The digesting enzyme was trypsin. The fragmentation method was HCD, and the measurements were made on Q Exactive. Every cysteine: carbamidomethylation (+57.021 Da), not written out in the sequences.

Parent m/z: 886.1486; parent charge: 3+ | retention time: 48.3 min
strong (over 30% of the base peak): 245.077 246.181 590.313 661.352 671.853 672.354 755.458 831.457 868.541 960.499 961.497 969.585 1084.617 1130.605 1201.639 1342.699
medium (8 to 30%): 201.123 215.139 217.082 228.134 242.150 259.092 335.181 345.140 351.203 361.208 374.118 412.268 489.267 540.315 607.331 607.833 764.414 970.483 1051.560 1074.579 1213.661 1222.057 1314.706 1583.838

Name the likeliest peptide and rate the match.
1) AAIRPFVLTDEELAGIEGLATQDVK | 99%

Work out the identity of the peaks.
215.139 → LT internal
217.082 → TD internal
242.150 → LAG internal
245.077 → DE internal
246.181 → y2
259.092 → EE internal
345.140 → TQD internal
361.208 → y3
374.118 → DEE internal
412.268 → b4
489.267 → y4
590.313 → y5
607.331 → b11++
607.833 → b11++ 13C
661.352 → y6
671.853 → b12++
672.354 → b12++ 13C
755.458 → b7
831.457 → y8
868.541 → b8
960.499 → y9
961.497 → y9 13C
969.585 → b9
1084.617 → b10
1130.605 → y11
1201.639 → y12
1213.661 → b11
1314.706 → a12
1342.699 → b12
1583.838 → b15

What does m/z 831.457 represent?
The ion y8 accounts for m/z 831.457: the last 8 residues (GLATQDVK), charge 1+.

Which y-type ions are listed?
y2, y3, y4, y5, y6, y8, y9, y11 and y12.

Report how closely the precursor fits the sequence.
Error +4.5 ppm vs. calculated m/z 886.1446.